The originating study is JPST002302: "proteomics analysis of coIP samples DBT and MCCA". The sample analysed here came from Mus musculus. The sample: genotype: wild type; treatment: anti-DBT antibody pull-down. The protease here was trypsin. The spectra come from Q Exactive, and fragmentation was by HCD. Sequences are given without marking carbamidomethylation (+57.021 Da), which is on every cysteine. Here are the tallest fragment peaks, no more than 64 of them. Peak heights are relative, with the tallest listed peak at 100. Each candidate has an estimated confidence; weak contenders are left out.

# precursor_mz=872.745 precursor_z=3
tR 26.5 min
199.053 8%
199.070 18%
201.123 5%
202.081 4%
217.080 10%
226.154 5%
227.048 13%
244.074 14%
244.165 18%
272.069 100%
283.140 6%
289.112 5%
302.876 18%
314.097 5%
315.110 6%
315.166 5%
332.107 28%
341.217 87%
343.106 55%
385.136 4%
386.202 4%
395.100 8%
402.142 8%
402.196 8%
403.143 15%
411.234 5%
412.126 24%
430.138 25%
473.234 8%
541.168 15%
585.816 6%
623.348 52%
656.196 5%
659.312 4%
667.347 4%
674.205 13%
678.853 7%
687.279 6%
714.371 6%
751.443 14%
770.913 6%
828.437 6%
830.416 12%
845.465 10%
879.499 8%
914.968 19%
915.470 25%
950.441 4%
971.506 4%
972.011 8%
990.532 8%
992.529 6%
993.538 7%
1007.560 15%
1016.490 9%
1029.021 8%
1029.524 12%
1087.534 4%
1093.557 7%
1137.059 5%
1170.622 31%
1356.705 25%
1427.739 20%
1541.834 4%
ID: CQASESIGNELAWYQQKPGQPPK
Certainty: fairly high
Modified residues: only the fixed ones | Monoisotopic mass: 2615.2438 Da | Explained intensity: 58% | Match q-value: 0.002 | Order taken from the database: C1-E10, P18-Q20, P22-K23
Peak identities:
b2-NH3	272.069
y3	341.217
b3-NH3	343.106
y6	623.348
y10	1170.622
y11	1356.705
b4-NH3	430.138
y12	1427.739
y2	244.165
internal-SE-H2O	199.070
y9	1007.560
y7	751.443
internal-SE	217.080
y8	879.499
y9-NH3	990.532
y11++	678.853
internal-PGQ	283.140
y10++	585.816
y12++	714.371
y13++	770.913
internal-SI	201.123
y2-H2O	226.154
internal-QKPG	411.234